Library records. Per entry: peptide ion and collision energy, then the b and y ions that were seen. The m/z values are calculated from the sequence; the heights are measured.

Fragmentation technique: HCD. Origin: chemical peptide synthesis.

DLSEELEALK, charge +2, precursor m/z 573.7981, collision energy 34
147.113	22	y1
229.118	34	b2
260.197	15	y2
316.150	6	b3
331.234	26	y3
460.277	16	y4
573.361	28	y5
702.403	30	y6
831.446	22	y7
918.478	100	y8

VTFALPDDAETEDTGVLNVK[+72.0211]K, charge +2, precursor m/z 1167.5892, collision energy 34
147.113	10	y1
201.123	40	b2
347.229	62	y2
348.192	66	b3
419.229	100	b4
446.297	29	y3
532.313	14	b5
560.340	37	y4
673.424	45	y5
829.514	38	y7
901.936	13	y16(2+)
930.562	42	y8
1045.589	29	y9
1174.631	25	y10
1275.679	42	y11
1404.722	21	y12
1475.759	14	y13
1590.786	7	y14
1705.813	11	y15
1802.865	75	y16

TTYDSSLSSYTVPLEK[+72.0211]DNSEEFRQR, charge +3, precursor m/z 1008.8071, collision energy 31
203.103	24	b2
303.178	1	y2
303.677	1	y4(2+)
368.198	1	y5(2+)
481.193	9	b4
533.257	2	y8(2+)
568.225	3	b5
606.347	4	y4
655.257	3	b6
690.829	4	y10(2+)
735.390	1	y5
755.350	5	y11(2+)
768.341	2	b7
811.892	1	y12(2+)
860.418	45	y13(2+)
909.953	12	y14(2+)
942.405	1	b9
951.464	1	y7
960.477	20	y15(2+)
1042.008	30	y16(2+)
1065.507	8	y8
1085.524	36	y17(2+)
1129.040	100	y18(2+)
1180.534	1	y9
1185.582	22	y19(2+)
1229.098	18	y20(2+)
1272.614	20	y21(2+)
1305.584	1	b12
1330.128	16	y22(2+)
1361.622	3	b23(2+)
1380.650	1	y10
1402.637	1	b13
1411.659	14	y23(2+)
1622.777	1	y12

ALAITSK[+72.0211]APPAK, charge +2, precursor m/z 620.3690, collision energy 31
147.113	40	y1
185.128	89	b2
218.150	10	y2
256.166	74	b3
315.203	8	y3
369.250	7	b4
412.255	100	y4
436.248	6	y8(2+)
470.297	2	b5
483.293	16	y5
528.308	2	y10(2+)
547.316	1	b11(2+)
683.409	4	y6
757.445	2	b7
770.441	22	y7
871.488	72	y8
984.572	19	y9
1055.609	19	y10

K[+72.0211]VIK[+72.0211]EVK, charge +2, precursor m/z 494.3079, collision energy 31
147.113	100	y1
246.181	18	y2
300.192	32	b2
307.200	1	b4(2+)
344.716	1	y5(2+)
371.721	4	b5(2+)
375.224	16	y3
413.276	12	b3
575.340	29	y4
613.392	5	b4
688.424	90	y5
787.492	20	y6
841.503	4	b6

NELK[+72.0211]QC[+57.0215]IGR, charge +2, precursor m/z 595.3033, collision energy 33
175.119	85	y1
232.140	59	y2
244.093	100	b2
345.224	18	y3
357.177	37	b3
479.737	19	b7(2+)
557.293	4	b4
958.466	7	b7

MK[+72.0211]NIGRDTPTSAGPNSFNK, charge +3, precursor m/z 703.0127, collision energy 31
131.081	10	y2(2+)
147.113	36	y1
261.156	36	y2
332.164	95	b2
353.680	9	y6(2+)
382.190	12	y7(2+)
386.710	10	b6(2+)
408.224	12	y3
444.224	19	b7(2+)
446.207	15	b3
494.748	12	b8(2+)
495.256	18	y4
511.749	2	y10(2+)
559.291	9	b4
560.275	29	y11(2+)
593.798	3	b10(2+)
610.799	3	y12(2+)
616.312	2	b5
637.314	4	b11(2+)
668.312	25	y13(2+)
672.832	15	b12(2+)
706.352	38	y6
746.363	7	y14(2+)
763.373	61	y7
774.874	41	y15(2+)
831.416	16	y16(2+)
834.410	27	y8
888.437	100	y17(2+)
921.442	31	y9
988.488	91	b8
988.495	91	y18(2+)
1022.490	20	y10
1119.543	18	y11
1186.589	10	b10
1220.591	2	y12
1273.620	3	b11
1344.658	5	b12
1401.679	4	b13

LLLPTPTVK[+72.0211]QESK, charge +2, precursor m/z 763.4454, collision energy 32
147.113	14	y1
227.175	100	b2
234.145	6	y2
340.259	9	b3
363.187	4	y3
437.312	2	b4
446.243	1	y7(2+)
491.246	8	y4
494.769	46	y8(2+)
518.326	1	b9(2+)
545.293	12	y9(2+)
593.819	21	y10(2+)
650.361	17	y11(2+)
691.362	11	y5
790.430	6	y6
891.478	7	y7
988.531	62	y8
1089.579	5	y9
1186.631	47	y10
1299.715	6	y11